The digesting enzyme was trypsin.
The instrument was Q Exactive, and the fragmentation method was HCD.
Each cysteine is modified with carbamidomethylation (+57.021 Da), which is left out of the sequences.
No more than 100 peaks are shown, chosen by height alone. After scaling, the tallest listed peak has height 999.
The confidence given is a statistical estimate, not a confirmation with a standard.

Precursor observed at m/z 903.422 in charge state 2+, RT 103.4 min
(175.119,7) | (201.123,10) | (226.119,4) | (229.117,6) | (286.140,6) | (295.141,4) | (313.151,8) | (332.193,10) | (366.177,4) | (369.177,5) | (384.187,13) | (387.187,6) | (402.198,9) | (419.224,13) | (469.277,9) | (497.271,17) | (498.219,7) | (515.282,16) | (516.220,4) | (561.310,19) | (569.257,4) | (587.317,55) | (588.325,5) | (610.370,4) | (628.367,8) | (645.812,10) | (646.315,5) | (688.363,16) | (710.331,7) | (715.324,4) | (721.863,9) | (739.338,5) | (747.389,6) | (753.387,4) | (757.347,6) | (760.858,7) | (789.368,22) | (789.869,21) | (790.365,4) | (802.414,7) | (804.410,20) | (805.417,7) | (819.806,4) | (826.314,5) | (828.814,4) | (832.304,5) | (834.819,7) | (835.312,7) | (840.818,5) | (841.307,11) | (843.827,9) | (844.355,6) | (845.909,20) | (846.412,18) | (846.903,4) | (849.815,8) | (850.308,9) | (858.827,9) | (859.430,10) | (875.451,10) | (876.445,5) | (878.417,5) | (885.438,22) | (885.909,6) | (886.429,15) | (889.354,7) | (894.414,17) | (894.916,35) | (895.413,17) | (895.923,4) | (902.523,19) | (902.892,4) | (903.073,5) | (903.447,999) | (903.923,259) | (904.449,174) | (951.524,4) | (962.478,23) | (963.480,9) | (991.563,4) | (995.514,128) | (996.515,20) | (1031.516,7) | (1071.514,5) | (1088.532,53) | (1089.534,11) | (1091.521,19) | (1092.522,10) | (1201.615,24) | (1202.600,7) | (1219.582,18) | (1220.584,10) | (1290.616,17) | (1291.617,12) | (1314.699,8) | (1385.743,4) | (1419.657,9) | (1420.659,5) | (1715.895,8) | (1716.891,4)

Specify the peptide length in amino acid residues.
Its length is 17 residues.

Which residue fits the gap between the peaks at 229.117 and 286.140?
The step is 57.023; glycine (G) has residue mass 57.021 and matches it.

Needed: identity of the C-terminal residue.
That is lysine (K).

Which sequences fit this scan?
* DLGTEAQESAGWGSNRK: near certain

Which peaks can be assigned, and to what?
parent-NH3^2 894.916
y9 962.478
y15^2 789.368
y15^2+i 789.869
y16^2 845.909
y7 804.410
y10 1091.521
y5 561.310
y16^2+i 846.412
y11 1219.582
parent-H2O^2 894.414
y12 1290.616
parent-NH3^2+i 895.413
y12+i 1291.617
y8 875.451
y10+i 1092.522
y11+i 1220.584
a2 201.123
y12^2 645.812
y13 1419.657
y9+i 963.480
y7+i 805.417
y14^2 760.858
b5-H2O 498.219
y13^2 710.331
b4 387.187
y6 747.389
b2 229.117
b3 286.140
b4-H2O 369.177
y12^2+i 646.315
y13+i 1420.659
b6-H2O 569.257
y15^2+2i 790.365
b7 715.324

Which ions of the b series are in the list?
b2, b3, b4 and b7.

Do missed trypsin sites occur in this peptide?
The missed-cleavage count is 1, with no cut after R16.

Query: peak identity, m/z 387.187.
mz=387.187; ion=b4; description=the first 4 residues (DLGT), charge 1+